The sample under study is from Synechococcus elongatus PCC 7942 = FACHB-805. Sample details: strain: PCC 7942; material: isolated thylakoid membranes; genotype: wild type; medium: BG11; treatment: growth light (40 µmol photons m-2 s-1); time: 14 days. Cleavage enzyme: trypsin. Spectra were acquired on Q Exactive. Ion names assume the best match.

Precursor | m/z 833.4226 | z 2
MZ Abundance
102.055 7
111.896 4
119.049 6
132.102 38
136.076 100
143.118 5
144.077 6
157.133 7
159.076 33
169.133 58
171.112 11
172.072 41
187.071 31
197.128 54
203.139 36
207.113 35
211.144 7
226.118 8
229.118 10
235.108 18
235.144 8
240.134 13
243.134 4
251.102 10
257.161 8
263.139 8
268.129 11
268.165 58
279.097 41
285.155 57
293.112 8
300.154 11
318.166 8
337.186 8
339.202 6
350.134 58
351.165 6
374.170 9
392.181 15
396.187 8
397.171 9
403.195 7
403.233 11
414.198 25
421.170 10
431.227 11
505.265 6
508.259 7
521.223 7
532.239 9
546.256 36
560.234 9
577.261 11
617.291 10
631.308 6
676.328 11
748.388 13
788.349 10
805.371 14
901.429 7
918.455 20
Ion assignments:
- y1 +L, 132.102
- y2 +A, 203.139
- y3 +D, 318.166
- y7, 748.388
- b2 +NG, 172.072
- b3 +I, 285.155
- b4 +E, 414.198
- b5 +Y, 577.261
- b6 +V, 676.328
- b7 +E, 805.371
- b8 +L, 918.455
- y3-H2O, 300.154
- b3-NH3, 268.129
- b4-H2O, 396.187
- b4-NH3, 397.171
- b5-NH3, 560.234
- b7-NH3, 788.349
- b8-NH3, 901.429
- a2, 144.077
- a3, 257.161
- internal GI-CO, 143.118
- internal DA-CO, 159.076
- internal PV-CO, 169.133
- internal GI, 171.112
- internal DA, 187.071
- internal PV, 197.128
- internal AY-CO, 207.113
- internal LP, 211.144
- internal VE, 229.118
- internal AY, 235.108
- internal YV-CO, 235.144
- internal IE, 243.134
- internal YD-CO, 251.102
- internal YV, 263.139
- internal PVA, 268.165
- internal YD, 279.097
- internal EY, 293.112
- internal AYD, 350.134
- internal EYV-H2O, 374.170
- internal EYV, 392.181
- internal AYDA, 421.170
- internal PVAY, 431.227
- internal IEYV, 505.265
- internal EYVE, 521.223
- internal PVAYD, 546.256
- internal PVAYDA, 617.291
- imm(E), 102.055
- imm(Y), 136.076
Peptide matches: {"NGIEYVELPVAYDAL": 0.99}
Formula: C77H116N16O25 | Precursor mass error: +0.5 ppm | Intensity explained: 91% | Cleavages seen: 10 of 14 | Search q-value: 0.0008 | Protein match: Phosphate-binding protein (Synpcc7942_2444, Q31KE5) | Position in protein: 108-122 | Organism: Synechococcus elongatus | Measured neutral mass: 1664.831 Da